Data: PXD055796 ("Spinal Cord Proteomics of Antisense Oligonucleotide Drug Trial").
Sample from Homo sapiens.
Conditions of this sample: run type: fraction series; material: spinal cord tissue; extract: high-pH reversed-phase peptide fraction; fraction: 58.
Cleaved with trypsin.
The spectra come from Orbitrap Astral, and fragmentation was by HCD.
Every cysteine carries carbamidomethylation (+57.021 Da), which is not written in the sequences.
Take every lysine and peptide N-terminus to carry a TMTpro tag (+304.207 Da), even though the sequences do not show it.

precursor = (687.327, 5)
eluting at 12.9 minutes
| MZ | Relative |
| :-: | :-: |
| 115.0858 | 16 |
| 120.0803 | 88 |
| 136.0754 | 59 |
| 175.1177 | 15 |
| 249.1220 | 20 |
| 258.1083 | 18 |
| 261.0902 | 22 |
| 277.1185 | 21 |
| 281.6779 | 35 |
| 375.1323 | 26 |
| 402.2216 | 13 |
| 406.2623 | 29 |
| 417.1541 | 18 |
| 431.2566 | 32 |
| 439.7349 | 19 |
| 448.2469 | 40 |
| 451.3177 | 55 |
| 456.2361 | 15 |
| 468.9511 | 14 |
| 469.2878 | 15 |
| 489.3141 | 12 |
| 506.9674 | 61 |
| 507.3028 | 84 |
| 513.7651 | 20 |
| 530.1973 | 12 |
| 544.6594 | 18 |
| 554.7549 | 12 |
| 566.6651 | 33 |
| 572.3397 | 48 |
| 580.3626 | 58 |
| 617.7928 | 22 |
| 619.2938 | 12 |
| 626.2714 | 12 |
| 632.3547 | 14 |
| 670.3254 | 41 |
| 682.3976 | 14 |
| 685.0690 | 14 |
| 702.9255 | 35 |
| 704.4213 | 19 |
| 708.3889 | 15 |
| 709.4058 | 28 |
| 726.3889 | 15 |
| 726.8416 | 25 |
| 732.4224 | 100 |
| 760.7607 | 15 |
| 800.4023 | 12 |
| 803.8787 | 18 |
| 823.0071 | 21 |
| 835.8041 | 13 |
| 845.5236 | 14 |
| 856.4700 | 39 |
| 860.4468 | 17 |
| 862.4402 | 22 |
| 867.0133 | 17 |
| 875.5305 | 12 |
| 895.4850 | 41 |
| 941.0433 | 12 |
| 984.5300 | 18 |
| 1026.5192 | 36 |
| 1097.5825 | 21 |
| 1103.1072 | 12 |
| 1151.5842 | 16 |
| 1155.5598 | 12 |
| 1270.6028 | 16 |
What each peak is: 732.4224 = b4, 120.0803 = imm. F, 507.3028 = b2, 136.0754 = imm. Y, 580.3626 = y2, 451.3177 = y1, 895.4850 = b5, 856.4700 = y4, 1026.5192 = b6, 281.6779 = y2-H2O^2, 406.2623 = b1, 709.4058 = y3, 375.1323 = internal-MEN, 261.0902 = internal-ME, 277.1185 = internal-FE, 249.1220 = internal-FE-CO, 704.4213 = a4, 417.1541 = internal-QCQ, 258.1083 = internal-EQ, 984.5300 = y5, 1155.5598 = b7
Candidate: TTPQYMENMEQVFEQCQQFEEK
Confidence in the match: near certain
Chemical formula: C136[13C]14H228N32[15N]4O49S3
Monoisotopic mass: 3431.5969 Da
Cleavages seen: 11 of 21
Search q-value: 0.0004
Source protein: Protein kinase C and casein kinase substrate in neurons protein 1 (PACSIN1, Q9BY11)
Taxon: Homo sapiens
Precursor neutral mass: 3431.599 Da